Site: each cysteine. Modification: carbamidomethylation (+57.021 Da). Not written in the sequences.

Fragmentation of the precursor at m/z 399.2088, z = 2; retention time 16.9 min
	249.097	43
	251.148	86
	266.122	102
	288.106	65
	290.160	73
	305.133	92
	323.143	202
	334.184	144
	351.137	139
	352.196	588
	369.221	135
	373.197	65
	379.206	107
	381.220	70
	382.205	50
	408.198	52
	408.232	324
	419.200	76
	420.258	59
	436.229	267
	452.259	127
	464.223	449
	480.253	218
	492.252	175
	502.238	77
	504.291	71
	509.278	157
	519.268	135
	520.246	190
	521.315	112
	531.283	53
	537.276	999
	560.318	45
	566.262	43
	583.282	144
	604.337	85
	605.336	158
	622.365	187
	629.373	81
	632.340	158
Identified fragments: 583.282: y5; 352.196: b3 +TLH; 480.253: b4 +Q; 537.276: b5 +G; 566.262: y5-NH3; 334.184: b3-H2O; 519.268: b5-H2O; 520.246: b5-NH3; 632.340: b6-H2O; 452.259: a4; 251.148: int. LH; 266.122: int. HQ; 379.206: int. LHQ; 436.229: int. LHQG
Peptide matches: {"TLHQGIE": 0.95}
Formula: C34H56N10O12
Theoretical neutral mass: 796.4079 Da
Error: -6.1 ppm
Bond coverage: 4 of 6
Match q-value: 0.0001
Source protein: TonB dependent receptor (CCNA_03615, A0A0H3CDK2)
Taxon: Caulobacter vibrioides
Observed mass: 796.403 Da
Residues the ladder does not order: T1-L2, I6-E7

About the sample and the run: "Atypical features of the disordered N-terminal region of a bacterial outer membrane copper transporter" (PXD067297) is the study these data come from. Sample species: Caulobacter vibrioides NA1000. The sample: strain: NA1000; medium: PYE. Protein digestion was performed with trypsin. Instrument | timsTOF Pro.